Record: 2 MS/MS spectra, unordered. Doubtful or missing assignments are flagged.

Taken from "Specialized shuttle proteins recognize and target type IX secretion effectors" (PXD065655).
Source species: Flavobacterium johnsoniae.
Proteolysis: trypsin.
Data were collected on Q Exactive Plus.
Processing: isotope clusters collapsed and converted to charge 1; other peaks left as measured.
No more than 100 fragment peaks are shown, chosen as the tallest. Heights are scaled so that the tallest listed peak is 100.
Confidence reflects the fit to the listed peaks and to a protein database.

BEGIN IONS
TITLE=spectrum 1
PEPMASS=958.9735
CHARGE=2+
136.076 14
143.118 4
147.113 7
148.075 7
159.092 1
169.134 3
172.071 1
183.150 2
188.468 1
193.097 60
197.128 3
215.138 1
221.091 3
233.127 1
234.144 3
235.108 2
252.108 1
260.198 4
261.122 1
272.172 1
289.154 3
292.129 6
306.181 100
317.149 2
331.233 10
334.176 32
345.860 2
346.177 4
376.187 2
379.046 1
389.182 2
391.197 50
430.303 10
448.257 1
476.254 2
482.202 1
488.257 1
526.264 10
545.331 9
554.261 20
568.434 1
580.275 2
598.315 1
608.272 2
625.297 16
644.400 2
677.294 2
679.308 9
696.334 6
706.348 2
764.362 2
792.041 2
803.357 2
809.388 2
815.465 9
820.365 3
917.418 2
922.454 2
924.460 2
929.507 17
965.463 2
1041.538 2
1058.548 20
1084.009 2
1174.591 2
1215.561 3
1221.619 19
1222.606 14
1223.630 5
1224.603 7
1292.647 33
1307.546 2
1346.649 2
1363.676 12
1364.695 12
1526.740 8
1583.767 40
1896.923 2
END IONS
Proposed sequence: [Carbamidomethyl]-YLGYAAYENGNVDVAIK (moderate)
Annotated peaks:
* 136.076 = imm. Y
* 147.113 = y1
* 172.071 = internal NG
* 193.097 = a1
* 221.091 = b1
* 235.108 = internal YA
* 260.198 = y2
* 292.129 = internal GYA
* 306.181 = a2
* 331.233 = y3
* 334.176 = b2
* 391.197 = b3
* 430.303 = y4
* 526.264 = a4
* 545.331 = y5
* 554.261 = b4
* 625.297 = b5
* 644.400 = y6
* 696.334 = b6
* 815.465 = y8
* 929.507 = y9
* 1058.548 = y10
* 1221.619 = y11
* 1292.647 = y12
* 1346.649 = y13-17
* 1363.676 = y13
* 1526.740 = y14
* 1583.767 = y15

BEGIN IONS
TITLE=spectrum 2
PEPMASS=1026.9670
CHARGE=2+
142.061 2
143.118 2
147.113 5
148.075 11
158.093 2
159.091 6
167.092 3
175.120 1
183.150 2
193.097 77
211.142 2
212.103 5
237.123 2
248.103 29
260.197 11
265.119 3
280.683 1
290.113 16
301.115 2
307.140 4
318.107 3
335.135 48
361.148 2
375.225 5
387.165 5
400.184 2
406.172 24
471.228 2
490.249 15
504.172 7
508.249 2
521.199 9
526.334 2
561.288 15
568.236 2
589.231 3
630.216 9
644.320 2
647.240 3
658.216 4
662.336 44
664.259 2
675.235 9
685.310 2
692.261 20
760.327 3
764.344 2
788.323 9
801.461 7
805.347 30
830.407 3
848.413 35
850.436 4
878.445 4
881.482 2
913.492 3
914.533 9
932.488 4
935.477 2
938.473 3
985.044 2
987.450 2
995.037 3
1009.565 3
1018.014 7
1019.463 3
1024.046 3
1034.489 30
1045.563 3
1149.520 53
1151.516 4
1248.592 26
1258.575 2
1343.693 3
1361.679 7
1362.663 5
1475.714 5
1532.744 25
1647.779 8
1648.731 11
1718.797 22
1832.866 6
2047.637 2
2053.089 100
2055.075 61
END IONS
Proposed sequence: [Carbamidomethyl]-YNADGNLVDWWTADDLK (low)
Annotated peaks:
* 147.113 = y1
* 159.091 = imm. W
* 193.097 = a1
* 260.197 = y2
* 301.115 = internal NAD
* 307.140 = a2
* 318.107 = b2-17
* 335.135 = b2
* 375.225 = y3
* 400.184 = internal DGNL
* 406.172 = b3
* 490.249 = y4
* 504.172 = b4-17
* 521.199 = b4
* 561.288 = y5
* 644.320 = y6-18
* 662.336 = y6
* 675.235 = b6-17
* 692.261 = b6
* 788.323 = b7-17
* 805.347 = b7
* 830.407 = y7-18
* 848.413 = y7
* 1034.489 = y8
* 1149.520 = y9
* 1248.592 = y10
* 1361.679 = y11
* 1475.714 = y12
* 1532.744 = y13
* 1647.779 = y14
* 1718.797 = y15
* 1832.866 = y16